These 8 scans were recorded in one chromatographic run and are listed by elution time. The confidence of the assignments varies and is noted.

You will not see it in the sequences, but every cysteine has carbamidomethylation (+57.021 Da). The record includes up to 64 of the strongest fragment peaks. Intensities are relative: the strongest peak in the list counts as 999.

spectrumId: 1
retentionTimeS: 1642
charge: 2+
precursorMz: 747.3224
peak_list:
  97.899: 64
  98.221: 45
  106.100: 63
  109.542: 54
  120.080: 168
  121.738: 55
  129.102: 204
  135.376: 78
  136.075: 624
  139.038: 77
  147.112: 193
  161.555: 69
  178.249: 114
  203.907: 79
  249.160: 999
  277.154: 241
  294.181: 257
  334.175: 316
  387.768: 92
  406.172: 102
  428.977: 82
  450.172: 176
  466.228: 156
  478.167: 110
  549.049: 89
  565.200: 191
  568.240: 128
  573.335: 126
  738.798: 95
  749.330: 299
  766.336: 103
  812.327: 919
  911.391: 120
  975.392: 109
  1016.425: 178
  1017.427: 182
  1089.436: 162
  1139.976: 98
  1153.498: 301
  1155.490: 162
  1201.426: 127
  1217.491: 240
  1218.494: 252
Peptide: YIGANYPM[Oxidation]SM[Dioxidation]GGGK
Estimated confidence: 80%
Close rivals: YIGANYP[Oxidation]MSM[Dioxidation]GGGK - 5%
Too few site-determining ions to place the modification firmly.
Assignments (top candidate):
- y1, 147.112
- y6, 568.240
- y8, 812.327
- y9, 975.392
- y10, 1089.436
- y12, 1217.491
- b2, 277.154
- b3, 334.175
- y1-H2O, 129.102
- y9-CH4SO, 911.391
- y12-CH4SO, 1153.498
- a2, 249.160
- internal GANY, 406.172
- immonium Y, 136.075
- y12 isotope, 1218.494

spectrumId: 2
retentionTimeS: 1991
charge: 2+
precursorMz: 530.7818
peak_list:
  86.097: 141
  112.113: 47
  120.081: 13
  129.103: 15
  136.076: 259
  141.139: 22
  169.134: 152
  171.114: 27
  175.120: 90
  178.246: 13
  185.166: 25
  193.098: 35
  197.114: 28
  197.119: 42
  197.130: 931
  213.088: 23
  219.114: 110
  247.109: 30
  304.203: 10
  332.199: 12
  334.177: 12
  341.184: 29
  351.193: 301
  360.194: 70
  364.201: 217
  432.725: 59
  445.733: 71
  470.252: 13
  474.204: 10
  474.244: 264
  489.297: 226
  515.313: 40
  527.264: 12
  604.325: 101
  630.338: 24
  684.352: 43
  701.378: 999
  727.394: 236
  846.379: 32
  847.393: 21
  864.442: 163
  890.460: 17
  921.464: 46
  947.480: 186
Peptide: [Delta:H(2)C(2)]-IGYPDKWR
Estimated confidence: 40%
Assignments:
- y1, 175.120
- y3, 489.297
- y4, 604.325
- y5, 701.378
- y5(2+), 351.193
- y6, 864.442
- y6(2+), 432.725
- y7, 921.464
- b2, 197.130
- b3, 360.194
- y5-NH3, 684.352
- a1, 112.113
- a2, 169.134
- a3, 332.199
- internal PD, 213.088
- internal PDK, 341.184
- internal PDKW, 527.264
- immonium L/I, 86.097
- immonium Y, 136.076

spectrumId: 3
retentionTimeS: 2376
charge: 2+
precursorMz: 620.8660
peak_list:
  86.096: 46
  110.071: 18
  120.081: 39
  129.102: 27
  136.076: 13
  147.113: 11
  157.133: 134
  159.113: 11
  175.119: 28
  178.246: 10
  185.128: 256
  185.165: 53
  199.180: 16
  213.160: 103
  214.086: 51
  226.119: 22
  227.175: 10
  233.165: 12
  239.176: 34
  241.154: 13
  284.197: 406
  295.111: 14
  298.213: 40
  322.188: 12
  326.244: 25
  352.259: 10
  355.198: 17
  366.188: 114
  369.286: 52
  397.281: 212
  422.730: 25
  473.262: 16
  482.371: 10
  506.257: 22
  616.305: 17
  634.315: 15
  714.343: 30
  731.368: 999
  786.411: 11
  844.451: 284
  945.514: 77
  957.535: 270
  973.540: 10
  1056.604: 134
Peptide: AIVIIPQSE[Methyl]TR
Estimated confidence: 85%
Theoretical neutral mass: 1239.7187 Da; Share of listed intensity explained: 88%; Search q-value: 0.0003
Assignments:
- y1, 175.119
- y4, 506.257
- y5, 634.315
- y6, 731.368
- y6(2+), 366.188
- y7, 844.451
- y7(2+), 422.730
- y8, 957.535
- y9, 1056.604
- b2, 185.128
- b3, 284.197
- b4, 397.281
- y5-H2O, 616.305
- y6-NH3, 714.343
- a2, 157.133
- a4, 369.286
- internal IV-CO, 185.165
- internal II-CO, 199.180
- internal IV, 213.160
- internal PQ, 226.119
- internal II, 227.175
- internal IVI, 326.244
- immonium L/I, 86.096

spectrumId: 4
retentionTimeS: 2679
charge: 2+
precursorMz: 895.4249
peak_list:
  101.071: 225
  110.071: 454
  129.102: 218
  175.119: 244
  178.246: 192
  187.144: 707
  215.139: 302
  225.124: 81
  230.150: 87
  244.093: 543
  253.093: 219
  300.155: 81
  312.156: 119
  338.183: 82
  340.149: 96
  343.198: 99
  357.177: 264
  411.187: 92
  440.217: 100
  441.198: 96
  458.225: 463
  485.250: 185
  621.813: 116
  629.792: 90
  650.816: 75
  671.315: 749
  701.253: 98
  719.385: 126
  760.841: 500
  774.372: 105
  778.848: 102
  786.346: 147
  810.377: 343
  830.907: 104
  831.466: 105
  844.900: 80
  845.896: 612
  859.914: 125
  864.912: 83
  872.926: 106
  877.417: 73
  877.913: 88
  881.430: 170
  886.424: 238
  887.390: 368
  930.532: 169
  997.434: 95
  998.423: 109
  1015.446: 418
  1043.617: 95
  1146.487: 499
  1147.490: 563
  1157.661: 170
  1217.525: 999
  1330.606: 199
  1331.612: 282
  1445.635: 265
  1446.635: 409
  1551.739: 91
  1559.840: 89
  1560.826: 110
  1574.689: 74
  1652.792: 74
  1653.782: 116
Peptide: TLQDIAMQTDGEFYR picked at isotope +2
Estimated confidence: 90%
Theoretical neutral mass: 1786.8196 Da; Share of listed intensity explained: 59%; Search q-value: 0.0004
Assignments:
- y1, 175.119
- y2, 338.183
- y3, 485.250
- y5, 671.315
- y6, 786.346
- y7, 887.390
- y8, 1015.446
- y9, 1146.487
- y10, 1217.525
- y11, 1330.606
- y12, 1445.635
- b2, 215.139
- b3, 343.198
- b4, 458.225
- y8-H2O, 997.434
- y8-NH3, 998.423
- b4-H2O, 440.217
- b4-NH3, 441.198
- a2, 187.144
- internal QD, 244.093
- internal DIA, 300.155
- internal LQD, 357.177
- immonium Q, 101.071
- y9 isotope, 1147.490
- y11 isotope, 1331.612
- y12 isotope, 1446.635

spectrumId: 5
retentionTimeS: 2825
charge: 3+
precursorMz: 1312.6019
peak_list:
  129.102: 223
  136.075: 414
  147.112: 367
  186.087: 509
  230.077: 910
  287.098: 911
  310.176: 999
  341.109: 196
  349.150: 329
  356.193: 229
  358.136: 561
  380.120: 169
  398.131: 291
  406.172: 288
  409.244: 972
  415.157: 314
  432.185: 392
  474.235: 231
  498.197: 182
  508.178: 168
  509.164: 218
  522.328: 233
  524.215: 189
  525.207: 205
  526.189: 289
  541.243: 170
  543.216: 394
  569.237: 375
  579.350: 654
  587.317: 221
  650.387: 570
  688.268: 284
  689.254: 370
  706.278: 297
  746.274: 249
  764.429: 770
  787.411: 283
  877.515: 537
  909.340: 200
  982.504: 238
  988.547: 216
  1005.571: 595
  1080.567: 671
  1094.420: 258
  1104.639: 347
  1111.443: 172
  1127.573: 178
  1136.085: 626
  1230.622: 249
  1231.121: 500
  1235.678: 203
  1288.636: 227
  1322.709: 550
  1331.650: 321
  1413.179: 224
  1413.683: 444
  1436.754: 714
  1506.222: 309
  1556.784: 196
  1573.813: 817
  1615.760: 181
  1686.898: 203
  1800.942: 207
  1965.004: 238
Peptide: NDGAGQYGYNAYSN[Deamidated]GDQPVYNIHNSMVQLNAGIVYK
Estimated confidence: 95%
Theoretical neutral mass: 3934.7857 Da; Share of listed intensity explained: 89%
Assignments:
- y1, 147.112
- y2, 310.176
- y3, 409.244
- y4, 522.328
- y5, 579.350
- y6, 650.387
- y7, 764.429
- y8, 877.515
- y9, 1005.571
- y10, 1104.639
- y11, 1235.678
- y12, 1322.709
- y13, 1436.754
- y14, 1573.813
- y14(2+), 787.411
- y15, 1686.898
- y16, 1800.942
- y17(2+), 982.504
- y19(2+), 1080.567
- y22(2+), 1230.622
- y24(2+), 1331.650
- y25(2+), 1413.179
- y29(2+), 1615.760
- b2, 230.077
- b3, 287.098
- b4, 358.136
- b5, 415.157
- b6, 543.216
- b7, 706.278
- b11, 1111.443
- y1-H2O, 129.102
- y9-NH3, 988.547
- y14-NH3, 1556.784
- y20-NH3(2+), 1136.085
- b4-NH3, 341.109
- b5-NH3, 398.131
- b6-H2O, 525.207
- b6-NH3, 526.189
- b7-H2O, 688.268
- b7-NH3, 689.254
- b8-NH3, 746.274
- b9-NH3, 909.340
- b11-NH3, 1094.420
- internal GQ, 186.087
- internal GQY, 349.150
- internal QLN, 356.193
- internal GQYG, 406.172
- internal PVYN, 474.235
- internal YGYN, 498.197
- internal PVYNI, 587.317
- immonium Y, 136.075
- y22(2+) isotope, 1231.121
- y25(2+) isotope, 1413.683

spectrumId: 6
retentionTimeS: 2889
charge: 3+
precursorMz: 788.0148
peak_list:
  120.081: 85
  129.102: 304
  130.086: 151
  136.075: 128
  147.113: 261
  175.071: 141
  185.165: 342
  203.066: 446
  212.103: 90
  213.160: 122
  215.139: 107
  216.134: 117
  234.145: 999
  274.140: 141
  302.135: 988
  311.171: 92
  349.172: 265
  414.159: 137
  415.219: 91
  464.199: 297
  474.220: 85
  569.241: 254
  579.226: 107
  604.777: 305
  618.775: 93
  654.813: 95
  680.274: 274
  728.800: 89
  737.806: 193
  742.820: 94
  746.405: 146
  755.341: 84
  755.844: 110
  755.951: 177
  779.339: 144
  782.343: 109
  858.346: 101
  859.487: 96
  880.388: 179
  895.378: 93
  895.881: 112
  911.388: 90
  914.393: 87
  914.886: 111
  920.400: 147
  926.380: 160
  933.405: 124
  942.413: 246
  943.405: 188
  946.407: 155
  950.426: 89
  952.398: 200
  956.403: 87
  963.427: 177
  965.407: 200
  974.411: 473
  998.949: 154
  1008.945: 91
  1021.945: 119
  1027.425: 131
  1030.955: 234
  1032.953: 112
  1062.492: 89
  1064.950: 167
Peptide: SDVLGTTDVPNVVM[Oxidation]TVTDDDSK plus a potassium ion in place of a proton (+37.956 Da), site not determined
Estimated confidence: 90%
Assignments:
- y1, 147.113
- y2, 234.145
- y3, 349.172
- y4, 464.199
- y5, 579.226
- y6, 680.274
- y7, 779.339
- y8, 880.388
- y9, 1027.425
- y16(2+), 895.378
- y18(2+), 974.411
- y19(2+), 1030.955
- b2, 203.066
- b3, 302.135
- b4, 415.219
- b9, 926.380
- y1-H2O, 129.102
- y1-NH3, 130.086
- y2-H2O, 216.134
- y9-CH4SO, 963.427
- y10-CH4SO, 1062.492
- y11-NH3(2+), 604.777
- y18-CH4SO(2+), 942.413
- y18-H2O(2+), 965.407
- y19-H2O(2+), 1021.945
- a2, 175.071
- a3, 274.140
- p-NH3(3+), 782.343
- internal VL-CO, 185.165
- internal PN, 212.103
- internal VL, 213.160
- internal VPN, 311.171
- y16(2+) isotope, 895.881

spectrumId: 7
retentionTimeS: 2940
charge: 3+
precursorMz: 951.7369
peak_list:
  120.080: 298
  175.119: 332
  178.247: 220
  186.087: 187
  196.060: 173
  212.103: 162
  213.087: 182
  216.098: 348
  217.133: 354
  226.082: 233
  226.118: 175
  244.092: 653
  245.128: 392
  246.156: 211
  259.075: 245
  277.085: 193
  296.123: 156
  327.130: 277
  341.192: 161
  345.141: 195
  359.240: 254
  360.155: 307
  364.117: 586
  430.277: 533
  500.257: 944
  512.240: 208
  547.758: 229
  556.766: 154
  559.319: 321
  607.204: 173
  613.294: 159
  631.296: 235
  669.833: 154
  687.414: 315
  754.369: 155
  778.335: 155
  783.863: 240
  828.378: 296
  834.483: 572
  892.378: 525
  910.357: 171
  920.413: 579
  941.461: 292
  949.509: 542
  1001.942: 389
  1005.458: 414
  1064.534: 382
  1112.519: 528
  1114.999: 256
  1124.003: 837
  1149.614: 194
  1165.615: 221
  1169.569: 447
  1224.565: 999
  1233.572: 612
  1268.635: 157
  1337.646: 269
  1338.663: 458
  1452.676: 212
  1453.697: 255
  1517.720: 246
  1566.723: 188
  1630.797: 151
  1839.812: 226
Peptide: NETM[Oxidation]DPFYGTS[Formyl]NDICDDFKEALAR
Estimated confidence: 50%
Close rivals: NETM[Oxidation]DPFYGT[Formyl]SNDICDDFKEALAR - 35%
Too few site-determining ions to place the modification firmly.
Assignments (top candidate):
- y1, 175.119
- y2, 246.156
- y3, 359.240
- y4, 430.277
- y5, 559.319
- y6, 687.414
- y7, 834.483
- y8, 949.509
- y9, 1064.534
- y10, 1224.565
- y11, 1337.646
- y12, 1452.676
- y13, 1566.723
- y13(2+), 783.863
- y16, 1839.812
- y16(2+), 920.413
- y17(2+), 1001.942
- y19(2+), 1124.003
- b2, 244.092
- b3, 345.141
- b5, 607.204
- y19-H2O(2+), 1114.999
- b2-H2O, 226.082
- b3-H2O, 327.130
- a2, 216.098
- internal DP, 213.087
- internal PF-CO, 217.133
- internal PF, 245.128
- internal DPF, 360.155
- internal TM[Oxidation]D, 364.117
- immonium F, 120.080

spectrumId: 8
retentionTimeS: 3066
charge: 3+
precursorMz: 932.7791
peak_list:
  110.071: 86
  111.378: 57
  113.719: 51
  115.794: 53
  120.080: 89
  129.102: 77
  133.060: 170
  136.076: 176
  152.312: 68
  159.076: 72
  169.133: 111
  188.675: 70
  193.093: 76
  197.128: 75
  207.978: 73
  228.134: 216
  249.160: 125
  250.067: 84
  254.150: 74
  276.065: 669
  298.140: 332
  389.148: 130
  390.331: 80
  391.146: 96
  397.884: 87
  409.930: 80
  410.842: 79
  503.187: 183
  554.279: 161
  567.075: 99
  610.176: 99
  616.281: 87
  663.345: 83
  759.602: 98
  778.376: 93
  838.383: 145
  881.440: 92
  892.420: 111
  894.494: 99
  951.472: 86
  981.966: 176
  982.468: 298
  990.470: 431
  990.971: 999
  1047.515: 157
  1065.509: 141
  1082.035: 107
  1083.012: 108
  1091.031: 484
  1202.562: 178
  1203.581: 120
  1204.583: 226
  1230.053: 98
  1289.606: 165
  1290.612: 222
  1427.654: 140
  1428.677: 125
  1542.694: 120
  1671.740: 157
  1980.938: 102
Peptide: not identified

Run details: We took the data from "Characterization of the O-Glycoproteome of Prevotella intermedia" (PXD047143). The sample was sourced from Prevotella intermedia ATCC 25611 = DSM 20706. Sample details: strain: ATCC 25611. Digest: trypsin. Mass spectrometer used: Orbitrap Fusion Lumos.